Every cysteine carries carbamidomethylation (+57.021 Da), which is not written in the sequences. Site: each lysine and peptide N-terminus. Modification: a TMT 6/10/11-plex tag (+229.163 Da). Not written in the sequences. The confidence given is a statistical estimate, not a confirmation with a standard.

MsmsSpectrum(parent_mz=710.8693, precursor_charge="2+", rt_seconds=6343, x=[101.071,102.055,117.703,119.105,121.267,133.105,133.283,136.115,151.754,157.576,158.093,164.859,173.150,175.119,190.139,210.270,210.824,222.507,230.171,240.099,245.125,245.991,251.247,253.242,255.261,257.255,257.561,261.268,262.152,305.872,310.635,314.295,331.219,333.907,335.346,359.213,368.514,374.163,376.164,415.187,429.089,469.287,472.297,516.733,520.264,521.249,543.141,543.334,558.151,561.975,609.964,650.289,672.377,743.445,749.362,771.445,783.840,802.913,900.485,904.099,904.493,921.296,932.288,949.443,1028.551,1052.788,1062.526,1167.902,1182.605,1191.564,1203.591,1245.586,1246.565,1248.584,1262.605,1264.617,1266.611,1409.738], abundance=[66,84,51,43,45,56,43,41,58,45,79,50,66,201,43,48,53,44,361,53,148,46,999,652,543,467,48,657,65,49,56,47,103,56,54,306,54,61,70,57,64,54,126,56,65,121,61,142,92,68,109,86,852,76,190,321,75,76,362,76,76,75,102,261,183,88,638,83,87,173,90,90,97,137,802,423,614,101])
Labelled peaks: 175.119 y(1) +R, 262.152 y(2) +S, 521.249 y(4) +QM, 650.289 y(5) +E, 749.362 y(6) +V, 949.443 y(8) +AE, 1062.526 y(9) +L, 359.213 b(1) +E, 472.297 b(2) +L, 543.334 b(3) +A, 672.377 b(4) +E, 771.445 b(5) +V, 900.485 b(6) +E, 1028.551 b(7) +Q, 158.093 y(1)-NH3, 245.125 y(2)-NH3, 376.164 y(3)-NH3, 331.219 a(1), 101.071 Q immonium, 102.055 E immonium, 230.171 intact tag
Proposed sequence: ELAEVEQMSR (prob. 99%)
PTMs: only the fixed ones | Formula: C56[13C]4H102N15[15N]O21S | Calculated monoisotopic mass: 1419.7231 Da | Error: +0.7 ppm | Intensity explained: 36% | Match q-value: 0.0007 | Species: Mytilus galloprovincialis

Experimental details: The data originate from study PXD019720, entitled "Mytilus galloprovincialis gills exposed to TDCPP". Sample: Mytilus galloprovincialis. Recorded for this sample: run type: fraction series; material: gills; mixed conditions: control, solvent control (acetone) and TDCPP 10 µg/L at 7 and 28 days; extract: high pH reversed-phase peptide fraction; fraction: fraction 1. Digest: trypsin. MS used: LTQ Orbitrap Elite.